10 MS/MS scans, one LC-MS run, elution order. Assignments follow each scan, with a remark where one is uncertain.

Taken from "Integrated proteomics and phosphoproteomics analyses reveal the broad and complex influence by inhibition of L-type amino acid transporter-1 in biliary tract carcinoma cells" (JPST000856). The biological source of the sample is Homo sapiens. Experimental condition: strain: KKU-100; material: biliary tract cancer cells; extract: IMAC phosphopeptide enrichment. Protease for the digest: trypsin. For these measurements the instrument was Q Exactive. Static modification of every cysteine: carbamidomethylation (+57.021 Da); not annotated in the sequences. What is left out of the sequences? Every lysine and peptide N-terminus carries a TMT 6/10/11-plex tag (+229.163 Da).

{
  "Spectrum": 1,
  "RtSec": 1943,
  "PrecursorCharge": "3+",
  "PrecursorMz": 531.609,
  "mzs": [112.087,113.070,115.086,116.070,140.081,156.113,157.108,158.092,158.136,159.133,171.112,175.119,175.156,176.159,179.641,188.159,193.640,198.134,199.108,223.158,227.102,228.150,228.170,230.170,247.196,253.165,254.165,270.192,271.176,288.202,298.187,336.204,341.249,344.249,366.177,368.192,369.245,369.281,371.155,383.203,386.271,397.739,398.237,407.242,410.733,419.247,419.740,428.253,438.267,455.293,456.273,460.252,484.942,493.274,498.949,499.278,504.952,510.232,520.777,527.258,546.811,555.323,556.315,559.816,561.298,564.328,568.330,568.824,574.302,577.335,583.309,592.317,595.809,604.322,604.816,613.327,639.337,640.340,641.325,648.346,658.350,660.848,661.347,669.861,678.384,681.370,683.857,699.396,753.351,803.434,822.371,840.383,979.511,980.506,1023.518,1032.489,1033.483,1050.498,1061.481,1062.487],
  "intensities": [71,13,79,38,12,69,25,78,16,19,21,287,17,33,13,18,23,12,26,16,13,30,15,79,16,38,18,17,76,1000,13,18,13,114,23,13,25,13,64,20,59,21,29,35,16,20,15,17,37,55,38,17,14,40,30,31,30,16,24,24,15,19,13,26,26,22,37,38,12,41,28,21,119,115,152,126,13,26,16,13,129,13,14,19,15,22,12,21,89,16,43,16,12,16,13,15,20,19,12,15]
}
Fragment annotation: 175.119 y1+ | 288.202 y2+ | 460.252 y4+ | 561.298 y5+ | 658.350 y6+ | 520.777 y9++ | 386.271 b1+ | 193.640 b1++ | 157.108 y1-H2O+ | 158.092 y1-NH3+ | 270.192 y2-H2O+ | 271.176 y2-NH3+ | 640.340 y6-H2O+ | 641.325 y6-NH3+ | 1023.518 y9-NH3+ | 455.293 b2-H3PO4+ | 228.150 b2-H3PO4++ | 419.247 b5-H3PO4++ | 546.811 b8-H3PO4++ | 604.322 b9-H3PO4++ | 498.949 precursor-H3PO4+++ | 171.112 internal PT-CO | 199.108 internal PT | 227.102 internal PE | 371.155 internal PTGD | 383.203 internal PER | 112.087 imm(R-NH3) | 230.170 cleaved tag
Suggested sequence: RS(+79.97)PERPTGDLR
ID confidence: confident
Formula: C60[13C]4H111N21[15N]O23P
Calculated mass: 1591.8035 Da
Backbone bonds with an ion: 7 of 10

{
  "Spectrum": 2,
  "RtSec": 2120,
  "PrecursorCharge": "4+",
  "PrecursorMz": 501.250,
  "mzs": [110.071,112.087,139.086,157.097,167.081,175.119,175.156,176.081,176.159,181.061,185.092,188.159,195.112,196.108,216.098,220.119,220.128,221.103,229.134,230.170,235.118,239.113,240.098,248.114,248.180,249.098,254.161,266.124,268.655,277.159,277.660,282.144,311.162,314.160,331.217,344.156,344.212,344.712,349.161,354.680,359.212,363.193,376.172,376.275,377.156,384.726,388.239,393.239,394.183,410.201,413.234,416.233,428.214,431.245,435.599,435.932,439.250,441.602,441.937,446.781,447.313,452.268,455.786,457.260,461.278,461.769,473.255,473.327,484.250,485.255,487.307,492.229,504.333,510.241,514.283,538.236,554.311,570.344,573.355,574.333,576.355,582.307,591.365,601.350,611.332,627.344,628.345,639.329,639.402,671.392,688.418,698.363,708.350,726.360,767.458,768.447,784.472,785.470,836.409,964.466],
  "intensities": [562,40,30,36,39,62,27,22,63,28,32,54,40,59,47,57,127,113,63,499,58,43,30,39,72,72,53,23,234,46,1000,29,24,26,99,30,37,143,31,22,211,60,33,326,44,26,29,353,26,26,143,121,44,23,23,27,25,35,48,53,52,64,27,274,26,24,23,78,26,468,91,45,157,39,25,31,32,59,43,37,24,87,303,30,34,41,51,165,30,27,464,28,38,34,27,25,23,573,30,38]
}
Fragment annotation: 376.275 y1+ | 504.333 y2+ | 591.365 y3+ | 688.418 y4+ | 344.712 y4++ | 785.470 y5+ | 393.239 y5++ | 461.769 y6++ | 359.212 b1+ | 416.233 b2+ | 487.307 y2-NH3+ | 573.355 y3-H2O+ | 574.333 y3-NH3+ | 671.392 y4-NH3+ | 767.458 y5-H2O+ | 768.447 y5-NH3+ | 384.726 y5-NH3++ | 485.255 b3-H3PO4+ | 582.307 b4-H3PO4+ | 639.329 b5-H3PO4+ | 726.360 b6-H3PO4+ | 331.217 a1+ | 388.239 a2+ | 157.097 internal PS-CO | 167.081 internal PS-H2O | 185.092 internal PS | 195.112 internal PP | 216.098 internal SQ | 235.118 internal HP | 266.124 internal QH | 282.144 internal PPS | 344.156 internal SQQ | 394.183 internal QQH | 410.201 internal PPSQ | 110.071 imm(H) | 230.170 cleaved tag
Suggested sequence: EGS(+79.97)PGSQQHPPSQK
ID confidence: confident
Formula: C76[13C]8H135N22[15N]2O30P
Calculated mass: 2000.9723 Da
Backbone bonds with an ion: 8 of 13

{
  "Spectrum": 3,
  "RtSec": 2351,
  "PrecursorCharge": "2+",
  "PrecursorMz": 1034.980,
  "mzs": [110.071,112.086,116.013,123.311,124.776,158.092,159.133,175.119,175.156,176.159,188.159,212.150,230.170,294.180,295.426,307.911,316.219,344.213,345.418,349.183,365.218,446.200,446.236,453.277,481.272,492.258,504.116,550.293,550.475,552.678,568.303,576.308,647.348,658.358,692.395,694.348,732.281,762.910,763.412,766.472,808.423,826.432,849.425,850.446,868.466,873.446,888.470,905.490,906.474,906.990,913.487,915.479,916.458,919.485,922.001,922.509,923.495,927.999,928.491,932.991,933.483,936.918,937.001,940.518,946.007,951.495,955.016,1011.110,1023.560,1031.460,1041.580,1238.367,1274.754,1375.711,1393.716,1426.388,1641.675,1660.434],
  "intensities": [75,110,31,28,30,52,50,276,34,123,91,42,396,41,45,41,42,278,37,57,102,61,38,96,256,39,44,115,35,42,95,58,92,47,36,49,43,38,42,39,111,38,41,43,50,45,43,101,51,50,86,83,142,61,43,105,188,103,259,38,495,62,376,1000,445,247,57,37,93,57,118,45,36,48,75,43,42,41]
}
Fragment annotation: 175.119 y1+ | 349.183 y3+ | 576.308 y5+ | 647.348 y6+ | 940.518 y9+ | 344.213 b1+ | 481.272 b2+ | 568.303 b3+ | 158.092 y1-NH3+ | 446.200 y4-NH3+ | 922.509 y9-H2O+ | 923.495 y9-NH3+ | 1023.560 y10-H3PO4+ | 550.293 b3-H2O+ | 694.348 b5-H3PO4+ | 850.446 b6-H3PO4+ | 1031.460 b7-H3PO4+ | 316.219 a1+ | 453.277 a2+ | 294.180 internal PPV | 365.218 internal PPVA | 110.071 imm(H) | 112.086 imm(R-NH3) | 230.170 cleaved tag
Suggested sequence: NHSGS(+79.97)RT(+79.97)PPVALNSSR
ID confidence: fairly confident
Other contenders: NHS(+79.97)GSRT(+79.97)PPVALNSSR - doubtful
Too few site-determining ions to place the modification firmly.
Formula: C76[13C]4H136N27[15N]O32P2
Calculated mass: 2067.9455 Da
Backbone bonds with an ion: 8 of 15

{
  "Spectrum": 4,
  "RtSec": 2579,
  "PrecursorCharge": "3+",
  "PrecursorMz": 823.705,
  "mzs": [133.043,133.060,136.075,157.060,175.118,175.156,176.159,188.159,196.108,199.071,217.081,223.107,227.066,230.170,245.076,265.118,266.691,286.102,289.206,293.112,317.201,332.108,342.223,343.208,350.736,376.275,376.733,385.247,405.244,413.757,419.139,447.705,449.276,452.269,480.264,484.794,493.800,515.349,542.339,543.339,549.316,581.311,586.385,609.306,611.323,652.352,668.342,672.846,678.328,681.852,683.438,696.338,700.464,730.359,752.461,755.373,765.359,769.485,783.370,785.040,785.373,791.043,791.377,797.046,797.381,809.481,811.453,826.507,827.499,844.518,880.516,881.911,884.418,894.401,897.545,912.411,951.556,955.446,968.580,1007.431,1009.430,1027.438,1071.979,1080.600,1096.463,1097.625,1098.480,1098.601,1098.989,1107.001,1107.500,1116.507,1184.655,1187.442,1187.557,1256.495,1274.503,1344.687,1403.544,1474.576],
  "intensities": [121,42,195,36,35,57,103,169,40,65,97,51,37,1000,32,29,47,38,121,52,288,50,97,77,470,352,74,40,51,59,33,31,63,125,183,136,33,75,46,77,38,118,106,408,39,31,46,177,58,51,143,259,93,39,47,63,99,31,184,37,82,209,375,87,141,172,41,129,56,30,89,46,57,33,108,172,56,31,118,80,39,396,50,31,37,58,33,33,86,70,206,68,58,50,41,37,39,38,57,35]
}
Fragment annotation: 376.275 y1+ | 266.691 y2++ | 700.464 y4+ | 350.736 y4++ | 317.201 b1+ | 480.264 b2+ | 609.306 b3+ | 696.338 b4+ | 783.370 b5+ | 912.411 b6+ | 1027.438 b7+ | 1274.503 b9+ | 1403.544 b10+ | 1474.576 b11+ | 515.349 y2-NH3+ | 586.385 y3-NH3+ | 683.438 y4-NH3+ | 342.223 y4-NH3++ | 769.485 y5-H3PO4+ | 385.247 y5-H3PO4++ | 826.507 y6-H3PO4+ | 413.757 y6-H3PO4++ | 897.545 y7-H3PO4+ | 449.276 y7-H3PO4++ | 968.580 y8-H3PO4+ | 484.794 y8-H3PO4++ | 1097.625 y9-H3PO4+ | 549.316 y9-H3PO4++ | 1184.655 y10-H3PO4+ | 1344.687 y11-H3PO4+ | 672.846 y11-H3PO4++ | 730.359 y12-H3PO4++ | 881.911 y15-H3PO4++ | 678.328 b4-H2O+ | 765.359 b5-H2O+ | 894.401 b6-H2O+ | 1009.430 b7-H2O+ | 1256.495 b9-H2O+ | 289.206 a1+ | 452.269 a2+ | 581.311 a3+ | 668.342 a4+ | 755.373 a5+ | 884.418 a6+ | 791.043 precursor-H3PO4+++ | 199.071 internal ES-H2O | 217.081 internal ES | 227.066 internal ED-H2O | 245.076 internal ED | 265.118 internal YE-CO | 293.112 internal YE | 332.108 internal SED | 419.139 internal SSED | 133.043 imm(C(cam)) | 136.075 imm(Y) | 230.170 cleaved tag | 791.377 precursor-H3PO4+++ 13C
Suggested sequence: SYESSEDCSEAAGS(+79.97)PARK
ID confidence: confident
Formula: C92[13C]8H160N25[15N]2O41PS
Calculated mass: 2468.0932 Da
Backbone bonds with an ion: 13 of 17

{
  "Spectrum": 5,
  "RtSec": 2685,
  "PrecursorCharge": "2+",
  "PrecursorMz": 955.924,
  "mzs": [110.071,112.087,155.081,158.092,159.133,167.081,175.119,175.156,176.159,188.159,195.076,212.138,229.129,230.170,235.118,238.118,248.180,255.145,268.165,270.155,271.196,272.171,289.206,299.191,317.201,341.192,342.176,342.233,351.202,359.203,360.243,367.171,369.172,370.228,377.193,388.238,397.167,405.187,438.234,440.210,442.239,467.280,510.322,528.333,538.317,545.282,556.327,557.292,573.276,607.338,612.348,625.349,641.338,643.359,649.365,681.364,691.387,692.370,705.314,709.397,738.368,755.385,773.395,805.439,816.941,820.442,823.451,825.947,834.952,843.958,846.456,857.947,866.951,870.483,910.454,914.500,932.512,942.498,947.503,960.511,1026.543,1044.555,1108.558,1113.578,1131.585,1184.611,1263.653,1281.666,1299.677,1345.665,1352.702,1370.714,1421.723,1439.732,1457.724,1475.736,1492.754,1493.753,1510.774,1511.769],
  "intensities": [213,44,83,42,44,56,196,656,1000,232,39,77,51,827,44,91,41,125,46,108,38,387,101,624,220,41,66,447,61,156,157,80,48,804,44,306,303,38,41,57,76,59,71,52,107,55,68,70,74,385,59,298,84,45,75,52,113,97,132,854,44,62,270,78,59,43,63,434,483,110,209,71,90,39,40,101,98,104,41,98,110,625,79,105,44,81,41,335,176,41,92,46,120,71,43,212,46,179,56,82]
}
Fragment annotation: 175.119 y1+ | 272.171 y2+ | 359.203 y3+ | 773.395 y7+ | 910.454 y8+ | 1108.558 y10+ | 397.167 b1+ | 158.092 y1-NH3+ | 255.145 y2-NH3+ | 341.192 y3-H2O+ | 342.176 y3-NH3+ | 442.239 y4-CH4SO+ | 612.348 y6-CH4SO+ | 709.397 y7-CH4SO+ | 755.385 y7-H2O+ | 846.456 y8-CH4SO+ | 947.503 y9-CH4SO+ | 1044.555 y10-CH4SO+ | 1345.665 y13-H3PO4+ | 370.228 b2-H3PO4+ | 467.280 b3-H3PO4+ | 538.317 b4-H3PO4+ | 705.314 b5-H3PO4+ | 369.172 a1+ | 440.210 a2+ | 268.165 internal PGL | 110.071 imm(H) | 112.087 imm(R-NH3) | 230.170 cleaved tag
Suggested sequence: S(+79.97)APAS(+79.97)PTHPGLM(+15.99)SPR
ID confidence: tentative
Other contenders: S(+79.97)APASPT(+79.97)HPGLM(+15.99)SPR - tentative
Too few site-determining ions to place the modification firmly.

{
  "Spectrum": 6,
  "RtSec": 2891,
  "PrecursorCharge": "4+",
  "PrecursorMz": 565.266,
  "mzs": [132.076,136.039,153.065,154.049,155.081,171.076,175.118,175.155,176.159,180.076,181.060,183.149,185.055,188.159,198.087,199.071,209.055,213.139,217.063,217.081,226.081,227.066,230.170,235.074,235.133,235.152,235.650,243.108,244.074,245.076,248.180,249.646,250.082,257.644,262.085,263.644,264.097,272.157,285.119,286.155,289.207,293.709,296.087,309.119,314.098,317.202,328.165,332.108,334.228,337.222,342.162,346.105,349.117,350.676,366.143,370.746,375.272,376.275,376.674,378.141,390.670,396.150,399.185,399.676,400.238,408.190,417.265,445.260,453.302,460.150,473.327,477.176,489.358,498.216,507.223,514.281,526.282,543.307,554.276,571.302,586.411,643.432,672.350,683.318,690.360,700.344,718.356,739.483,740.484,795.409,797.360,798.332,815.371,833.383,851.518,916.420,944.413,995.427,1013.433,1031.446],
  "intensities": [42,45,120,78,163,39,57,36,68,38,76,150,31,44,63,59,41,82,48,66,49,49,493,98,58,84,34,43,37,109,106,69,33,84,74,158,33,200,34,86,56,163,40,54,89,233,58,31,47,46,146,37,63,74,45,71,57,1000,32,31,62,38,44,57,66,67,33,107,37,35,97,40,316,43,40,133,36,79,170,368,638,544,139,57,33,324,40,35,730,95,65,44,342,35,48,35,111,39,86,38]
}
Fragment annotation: 376.275 y1+ | 489.358 y2+ | 586.411 y3+ | 293.709 y3++ | 643.432 y4+ | 740.484 y5+ | 370.746 y5++ | 317.202 b1+ | 445.260 b2+ | 851.518 y6-NH3+ | 514.281 b3-H3PO4+ | 571.302 b4-H3PO4+ | 700.344 b5-H3PO4+ | 815.371 b6-H3PO4+ | 944.413 b7-H3PO4+ | 1031.446 b8-H3PO4+ | 289.207 a1+ | 417.265 a2+ | 155.081 internal PG | 199.071 internal ES-H2O | 217.063 internal SM(+15.99)-H2O | 217.081 internal ES | 227.066 internal ED-H2O | 235.074 internal SM(+15.99) | 243.108 internal NQ | 245.076 internal ED | 262.085 internal M(+15.99)N | 314.098 internal DES-H2O | 332.108 internal DES | 349.117 internal SM(+15.99)N | 477.176 internal SM(+15.99)NQ | 230.170 cleaved tag
Suggested sequence: SQS(+79.97)GEDESM(+15.99)NQPGPIK
ID confidence: confident
Formula: C84[13C]8H151N22[15N]2O37PS
Calculated mass: 2257.0339 Da
Backbone bonds with an ion: 7 of 15
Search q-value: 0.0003

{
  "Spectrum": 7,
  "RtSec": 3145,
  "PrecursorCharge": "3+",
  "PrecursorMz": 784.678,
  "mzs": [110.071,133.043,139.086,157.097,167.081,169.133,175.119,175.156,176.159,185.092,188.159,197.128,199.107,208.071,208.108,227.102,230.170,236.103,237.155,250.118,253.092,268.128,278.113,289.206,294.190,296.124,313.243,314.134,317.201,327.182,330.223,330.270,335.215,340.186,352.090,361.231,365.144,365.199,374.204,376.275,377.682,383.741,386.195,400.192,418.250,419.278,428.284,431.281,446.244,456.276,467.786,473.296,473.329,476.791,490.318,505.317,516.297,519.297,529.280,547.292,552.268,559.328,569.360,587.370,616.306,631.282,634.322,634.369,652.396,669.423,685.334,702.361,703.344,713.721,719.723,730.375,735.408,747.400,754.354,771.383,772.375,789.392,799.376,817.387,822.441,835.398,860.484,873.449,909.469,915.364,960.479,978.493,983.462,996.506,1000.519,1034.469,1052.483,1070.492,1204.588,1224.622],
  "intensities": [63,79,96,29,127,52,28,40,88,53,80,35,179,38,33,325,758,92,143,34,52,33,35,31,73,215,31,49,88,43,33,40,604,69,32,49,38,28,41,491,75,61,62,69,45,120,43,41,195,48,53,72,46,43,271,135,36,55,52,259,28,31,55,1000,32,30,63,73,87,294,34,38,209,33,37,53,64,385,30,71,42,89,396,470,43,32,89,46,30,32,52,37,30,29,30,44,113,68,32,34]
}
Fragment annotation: 376.275 y1+ | 490.318 y2+ | 587.370 y3+ | 294.190 y3++ | 747.400 y4+ | 374.204 y4++ | 860.484 y5+ | 317.201 b1+ | 446.244 b2+ | 547.292 b3+ | 634.322 b4+ | 915.364 b6+ | 473.296 y2-NH3+ | 569.360 y3-H2O+ | 730.375 y4-NH3+ | 529.280 b3-H2O+ | 703.344 b5-H3PO4+ | 817.387 b6-H3PO4+ | 289.206 a1+ | 418.250 a2+ | 519.297 a3+ | 340.186 internal PEI | 352.090 internal PSS(+79.97) | 133.043 imm(C(cam)) | 230.170 cleaved tag
Suggested sequence: SETSS(+79.97)NPSS(+79.97)PEICPNK
ID confidence: leaning
Other contenders: SETSS(+79.97)NPS(+79.97)SPEICPNK - doubtful; SETSSNPS(+79.97)S(+79.97)PEICPNK - doubtful
Too few site-determining ions to place the modification firmly.

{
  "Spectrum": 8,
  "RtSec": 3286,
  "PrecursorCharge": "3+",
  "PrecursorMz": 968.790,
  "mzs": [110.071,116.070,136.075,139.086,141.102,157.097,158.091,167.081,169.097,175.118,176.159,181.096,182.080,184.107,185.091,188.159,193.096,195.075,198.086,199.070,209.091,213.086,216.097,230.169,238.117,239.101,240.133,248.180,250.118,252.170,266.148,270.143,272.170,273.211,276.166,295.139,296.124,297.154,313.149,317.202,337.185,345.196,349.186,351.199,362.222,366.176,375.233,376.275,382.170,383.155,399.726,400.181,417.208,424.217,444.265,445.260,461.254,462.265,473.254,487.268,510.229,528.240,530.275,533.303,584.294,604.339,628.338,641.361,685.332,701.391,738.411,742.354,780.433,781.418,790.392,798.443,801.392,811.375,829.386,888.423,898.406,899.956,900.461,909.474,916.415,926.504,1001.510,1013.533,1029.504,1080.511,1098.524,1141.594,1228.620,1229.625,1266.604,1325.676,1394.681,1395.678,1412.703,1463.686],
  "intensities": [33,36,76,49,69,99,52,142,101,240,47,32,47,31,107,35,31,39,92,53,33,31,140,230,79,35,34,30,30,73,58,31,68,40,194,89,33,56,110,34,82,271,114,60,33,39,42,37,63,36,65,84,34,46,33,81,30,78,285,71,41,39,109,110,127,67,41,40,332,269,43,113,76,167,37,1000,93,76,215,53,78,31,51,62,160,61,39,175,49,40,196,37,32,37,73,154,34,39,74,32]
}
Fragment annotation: 175.118 y1+ | 375.233 y3+ | 462.265 y4+ | 533.303 y5+ | 604.339 y6+ | 701.391 y7+ | 351.199 y7++ | 798.443 y8+ | 399.726 y8++ | 926.504 y9+ | 1013.533 y10+ | 1141.594 y11+ | 1228.620 y12+ | 1325.676 y13+ | 1412.703 y14+ | 345.196 b1+ | 473.254 b2+ | 685.332 b4+ | 742.354 b5+ | 829.386 b6+ | 916.415 b7+ | 1029.504 b8+ | 158.091 y1-NH3+ | 780.433 y8-H2O+ | 781.418 y8-NH3+ | 909.474 y9-NH3+ | 1395.678 y14-NH3+ | 811.375 b6-H2O+ | 898.406 b7-H2O+ | 1098.524 b9-H3PO4+ | 1266.604 b11-H3PO4+ | 1394.681 b12-H3PO4+ | 317.202 a1+ | 445.260 a2+ | 801.392 a6+ | 888.423 a7+ | 1001.510 a8+ | 141.102 internal PA-CO | 157.097 internal SP-CO | 167.081 internal SP-H2O | 169.097 internal PA | 185.091 internal SP | 198.086 internal QS-H2O | 213.086 internal PD | 216.097 internal QS | 240.133 internal PAA | 266.148 internal PPA | 295.139 internal QSP-H2O | 297.154 internal PAQ | 313.149 internal QSP | 337.185 internal PPAA | 400.181 internal QSPS | 424.217 internal PPAAS | 528.240 internal PSQSQ | 230.169 cleaved tag | 1229.625 y12+ 13C
Suggested sequence: DQPDGSSLS(+79.97)PAQSPSQSQPPAASSLR
ID confidence: confident
Formula: C114[13C]4H192N34[15N]O48P
Calculated mass: 2903.3501 Da
Backbone bonds with an ion: 20 of 25

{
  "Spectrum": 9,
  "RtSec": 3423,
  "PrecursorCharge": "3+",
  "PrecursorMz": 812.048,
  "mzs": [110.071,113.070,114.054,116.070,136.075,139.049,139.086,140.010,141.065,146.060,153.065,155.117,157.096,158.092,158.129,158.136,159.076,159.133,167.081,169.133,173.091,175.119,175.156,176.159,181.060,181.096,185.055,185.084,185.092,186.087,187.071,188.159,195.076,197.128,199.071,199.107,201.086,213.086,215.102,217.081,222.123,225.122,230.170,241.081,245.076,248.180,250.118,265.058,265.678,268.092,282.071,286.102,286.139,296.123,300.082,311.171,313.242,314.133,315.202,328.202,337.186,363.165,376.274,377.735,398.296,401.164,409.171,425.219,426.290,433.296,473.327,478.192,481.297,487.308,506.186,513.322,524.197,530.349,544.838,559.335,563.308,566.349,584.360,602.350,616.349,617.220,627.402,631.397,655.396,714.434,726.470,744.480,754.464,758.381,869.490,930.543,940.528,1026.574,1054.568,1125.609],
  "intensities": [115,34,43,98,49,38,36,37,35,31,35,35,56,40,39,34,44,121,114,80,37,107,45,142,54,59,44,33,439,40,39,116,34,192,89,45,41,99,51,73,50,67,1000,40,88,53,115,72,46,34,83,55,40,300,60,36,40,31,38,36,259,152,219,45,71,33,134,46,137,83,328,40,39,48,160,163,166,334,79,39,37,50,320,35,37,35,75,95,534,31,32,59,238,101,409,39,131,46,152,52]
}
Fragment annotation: -
Suggested sequence: none found

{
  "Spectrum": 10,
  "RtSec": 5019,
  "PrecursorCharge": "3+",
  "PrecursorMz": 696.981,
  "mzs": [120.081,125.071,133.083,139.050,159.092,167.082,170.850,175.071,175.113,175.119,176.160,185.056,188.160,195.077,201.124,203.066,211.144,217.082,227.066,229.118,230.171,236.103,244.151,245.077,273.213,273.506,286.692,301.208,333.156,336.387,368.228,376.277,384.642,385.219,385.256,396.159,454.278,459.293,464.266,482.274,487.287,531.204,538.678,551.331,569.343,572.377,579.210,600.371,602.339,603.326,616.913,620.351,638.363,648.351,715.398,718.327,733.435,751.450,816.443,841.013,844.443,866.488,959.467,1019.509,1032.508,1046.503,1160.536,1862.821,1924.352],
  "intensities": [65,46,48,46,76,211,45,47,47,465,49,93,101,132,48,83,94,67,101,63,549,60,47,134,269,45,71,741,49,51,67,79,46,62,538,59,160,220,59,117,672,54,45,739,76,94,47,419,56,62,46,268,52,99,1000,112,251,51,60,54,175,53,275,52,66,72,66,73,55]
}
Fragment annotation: 175.119 y1+ | 385.256 y3+ | 301.208 b1+ | 487.287 b2+ | 600.371 b3+ | 715.398 b4+ | 844.443 b5+ | 959.467 b6+ | 1046.503 b7+ | 1160.536 b8+ | 368.228 y3-NH3+ | 454.278 y4-H3PO4+ | 551.331 y5-H3PO4+ | 718.327 y6-H3PO4+ | 273.213 a1+ | 459.293 a2+ | 572.377 a3+ | 816.443 a5+ | 175.071 internal DS-CO | 185.056 internal DS-H2O | 201.124 internal LD-CO | 203.066 internal DS | 211.144 internal PL | 217.082 internal DE-CO | 227.066 internal DE-H2O | 229.118 internal LD | 245.077 internal DE | 159.092 imm(W) | 230.171 cleaved tag
Suggested sequence: AWLDEDSNLS(+79.97)PS(+79.97)PLR
ID confidence: fairly confident
Other contenders: AWLDEDS(+79.97)NLSPS(+79.97)PLR - doubtful
Too few site-determining ions to place the modification firmly.
Formula: C82[13C]4H136N21[15N]O34P2
Calculated mass: 2087.9169 Da
Backbone bonds with an ion: 10 of 14
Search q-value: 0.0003